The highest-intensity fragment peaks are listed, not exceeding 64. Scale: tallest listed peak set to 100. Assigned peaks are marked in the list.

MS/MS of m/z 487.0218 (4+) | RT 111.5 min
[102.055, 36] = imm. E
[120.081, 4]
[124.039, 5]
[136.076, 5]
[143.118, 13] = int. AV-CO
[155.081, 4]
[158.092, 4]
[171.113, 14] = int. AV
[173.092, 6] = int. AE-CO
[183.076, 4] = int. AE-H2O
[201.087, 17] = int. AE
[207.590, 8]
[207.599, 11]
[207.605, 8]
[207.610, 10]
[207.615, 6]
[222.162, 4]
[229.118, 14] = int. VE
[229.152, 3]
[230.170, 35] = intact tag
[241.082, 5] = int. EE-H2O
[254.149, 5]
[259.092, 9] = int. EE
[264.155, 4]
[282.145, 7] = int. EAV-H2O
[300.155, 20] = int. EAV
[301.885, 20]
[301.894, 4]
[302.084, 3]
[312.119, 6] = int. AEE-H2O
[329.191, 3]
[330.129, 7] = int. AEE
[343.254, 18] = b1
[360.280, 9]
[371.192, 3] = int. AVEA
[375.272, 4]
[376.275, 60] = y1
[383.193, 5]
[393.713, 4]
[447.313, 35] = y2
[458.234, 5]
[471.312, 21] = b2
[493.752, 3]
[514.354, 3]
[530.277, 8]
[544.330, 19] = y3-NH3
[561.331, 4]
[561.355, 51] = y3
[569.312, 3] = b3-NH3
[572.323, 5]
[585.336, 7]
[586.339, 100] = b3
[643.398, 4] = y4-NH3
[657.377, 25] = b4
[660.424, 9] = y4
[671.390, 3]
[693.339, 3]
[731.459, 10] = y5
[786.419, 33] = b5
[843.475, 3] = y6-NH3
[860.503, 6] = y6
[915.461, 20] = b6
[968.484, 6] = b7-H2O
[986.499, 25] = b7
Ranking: {"[TMT6plex]-LQDAEEAVEAVNAK[TMT6plex]": "high"}
Modifications: a TMT 6/10/11-plex tag on the N-terminus and a TMT 6/10/11-plex tag on K14
Molecular formula: C78[13C]8H143N19[15N]2O29
Theoretical neutral mass: 1944.0570 Da
Backbone bonds with an ion: 13 of 13
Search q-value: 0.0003
Measured neutral mass: 1944.058 Da
Stretches of unproven order: none

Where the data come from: Biological source: Mus musculus. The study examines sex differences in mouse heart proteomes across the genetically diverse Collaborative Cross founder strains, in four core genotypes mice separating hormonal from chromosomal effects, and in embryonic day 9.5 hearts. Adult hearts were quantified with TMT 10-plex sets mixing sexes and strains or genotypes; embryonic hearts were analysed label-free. Hearts lysed with or without subcellular fractionation, reduced (TCEP), alkylated (CAM), methanol/chloroform precipitated, trypsin digested, TMT 10-plex labelled (adult) or label-free (e9.5), StageTip or high-pH reversed-phase fractionated into 10 fractions, LC-MS/MS on Q Exactive HF. Sample details: material: heart; mixed conditions: sexes and strains or genotypes in one TMT set; fraction: 3. Enzyme: trypsin. The mass spectrometer used was Q Exactive HF, with HCD as the fragmentation method.